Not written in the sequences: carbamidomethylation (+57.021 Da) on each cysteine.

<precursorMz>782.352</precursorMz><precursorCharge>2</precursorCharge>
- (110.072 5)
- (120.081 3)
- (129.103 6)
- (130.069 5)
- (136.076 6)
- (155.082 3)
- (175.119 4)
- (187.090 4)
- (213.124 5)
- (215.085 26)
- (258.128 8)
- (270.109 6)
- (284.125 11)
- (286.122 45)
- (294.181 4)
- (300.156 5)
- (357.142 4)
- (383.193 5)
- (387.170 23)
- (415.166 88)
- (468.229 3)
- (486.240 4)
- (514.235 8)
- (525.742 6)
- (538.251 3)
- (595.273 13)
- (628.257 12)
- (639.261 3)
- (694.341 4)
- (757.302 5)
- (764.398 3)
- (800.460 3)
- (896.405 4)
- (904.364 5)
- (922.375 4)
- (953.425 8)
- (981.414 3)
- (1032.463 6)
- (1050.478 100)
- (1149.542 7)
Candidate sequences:
1. [Delta:H(2)C(2)]-MGAEVPGDSVGDEFK: high
Monoisotopic mass: 1562.6923 Da; Explained intensity: 85%; Cleavages seen: 10 of 14; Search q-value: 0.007; From protein: 40S ribosomal protein S6 (FUG_LOCUS541992, A0A4U9F5B6); Location: 32-46
Identified fragments:
mz,ion
294.181,y2
538.251,y4
595.273,y5
694.341,y6
896.405,y8
953.425,y9
1050.478,y10
525.742,y10++
1149.542,y11
215.085,b2
286.122,b3
415.166,b4
514.235,b5
129.103,y1-H2O
1032.463,y10-H2O
130.069,a1
187.090,a2
258.128,a3
387.170,a4
486.240,a5
155.082,int PG
270.109,int PGD
300.156,int AEV
357.142,int PGDS
383.193,int EVPG
120.081,immonium F

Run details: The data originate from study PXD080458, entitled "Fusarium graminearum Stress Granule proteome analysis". Derived from Fusarium graminearum. Conditions of this sample: extract: stress granule-enriched fraction. Digestion protease: trypsin. Note that the instrument was Q Exactive.